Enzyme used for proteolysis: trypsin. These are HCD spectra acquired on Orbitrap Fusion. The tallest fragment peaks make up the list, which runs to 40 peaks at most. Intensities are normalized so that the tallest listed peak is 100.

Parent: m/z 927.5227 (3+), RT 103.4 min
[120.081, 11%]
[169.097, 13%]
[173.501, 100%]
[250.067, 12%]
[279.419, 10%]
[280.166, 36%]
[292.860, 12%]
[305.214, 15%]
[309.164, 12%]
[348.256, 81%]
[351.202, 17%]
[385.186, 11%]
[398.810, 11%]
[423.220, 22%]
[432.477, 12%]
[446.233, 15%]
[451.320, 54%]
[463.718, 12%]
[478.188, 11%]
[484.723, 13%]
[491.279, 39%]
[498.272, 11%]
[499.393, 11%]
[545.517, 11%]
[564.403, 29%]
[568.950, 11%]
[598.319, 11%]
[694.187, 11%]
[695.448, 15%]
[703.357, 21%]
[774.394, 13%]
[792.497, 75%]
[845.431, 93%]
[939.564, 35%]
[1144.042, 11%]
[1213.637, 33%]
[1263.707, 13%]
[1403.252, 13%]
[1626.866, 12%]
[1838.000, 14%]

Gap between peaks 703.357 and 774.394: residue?
Measured gap 71.037 versus residue mass 71.037: a match to alanine (A).

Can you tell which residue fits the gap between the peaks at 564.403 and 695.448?
The separation is 131.045, consistent with methionine (M) at residue mass 131.040.

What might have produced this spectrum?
{"[TMTpro]-GEPDAAPLSAPAFSLIFPMLK[TMTpro]": 0.99}

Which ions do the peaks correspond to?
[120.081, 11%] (F immonium)
[169.097, 13%] (internal AP)
[173.501, 100%] (?)
[250.067, 12%] (?)
[279.419, 10%] (?)
[280.166, 36%] (?)
[292.860, 12%] (?)
[305.214, 15%] (cleaved tag)
[309.164, 12%] (?)
[348.256, 81%] (?)
[351.202, 17%] (?)
[385.186, 11%] (?)
[398.810, 11%] (?)
[423.220, 22%] (?)
[432.477, 12%] (?)
[446.233, 15%] (?)
[451.320, 54%] (y(1))
[463.718, 12%] (?)
[478.188, 11%] (?)
[484.723, 13%] (?)
[491.279, 39%] (b(2))
[498.272, 11%] (?)
[499.393, 11%] (?)
[545.517, 11%] (?)
[564.403, 29%] (y(2))
[568.950, 11%] (?)
[598.319, 11%] (?)
[694.187, 11%] (?)
[695.448, 15%] (y(3))
[703.357, 21%] (b(4))
[774.394, 13%] (b(5))
[792.497, 75%] (y(4))
[845.431, 93%] (b(6))
[939.564, 35%] (y(5))
[1144.042, 11%] (?)
[1213.637, 33%] (b(10))
[1263.707, 13%] (?)
[1403.252, 13%] (?)
[1626.866, 12%] (?)
[1838.000, 14%] (?)

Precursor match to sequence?
Expected m/z 927.5233; deviation -0.6 ppm.